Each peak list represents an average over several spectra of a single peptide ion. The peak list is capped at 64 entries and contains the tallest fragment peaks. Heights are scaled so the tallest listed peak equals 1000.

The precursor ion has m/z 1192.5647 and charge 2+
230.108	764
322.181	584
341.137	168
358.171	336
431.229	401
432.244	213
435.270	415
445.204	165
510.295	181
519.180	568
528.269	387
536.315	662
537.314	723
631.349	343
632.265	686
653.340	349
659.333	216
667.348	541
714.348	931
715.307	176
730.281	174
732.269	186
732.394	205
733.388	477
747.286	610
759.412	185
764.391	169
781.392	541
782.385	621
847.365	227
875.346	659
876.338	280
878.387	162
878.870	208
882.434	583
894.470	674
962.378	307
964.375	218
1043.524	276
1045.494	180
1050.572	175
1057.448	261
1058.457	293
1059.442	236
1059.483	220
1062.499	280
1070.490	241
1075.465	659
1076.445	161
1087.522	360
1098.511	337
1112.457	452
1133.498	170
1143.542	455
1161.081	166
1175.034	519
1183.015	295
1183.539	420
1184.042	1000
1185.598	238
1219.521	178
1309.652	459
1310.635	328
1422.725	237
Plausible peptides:
  TC(cam)QELDQSIGSDGVLNMTIFR - 0.99
Modifications: carbamidomethylation on C2
Elemental formula: C99H162N28O36S2
Stretches of unproven order: T1-E4, G10-S11, G13-V14, F20-R21
Labelled peaks: 322.18 -> y2; 435.27 -> y3; 519.18 -> b4; 536.32 -> y4; 632.27 -> b5; 667.35 -> y5; 730.28 -> b6-17; 747.29 -> b6; 781.39 -> y6; 875.35 -> b7; 876.34 -> b7 iso1; 894.47 -> y7; 962.38 -> b8; 1050.57 -> y9; 1057.45 -> b9-18; 1058.46 -> b9-17; 1059.44 -> b9-17 iso1; 1075.47 -> b9; 1133.50 -> y20-17^2; 1183.54 -> prec-18^2; 1184.04 -> prec-17^2; 1219.52 -> b11; 1309.65 -> y12; 1310.64 -> y12 iso1; 1422.73 -> y13

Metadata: The sample was obtained from Zea mays. Fragmentation was done with CID.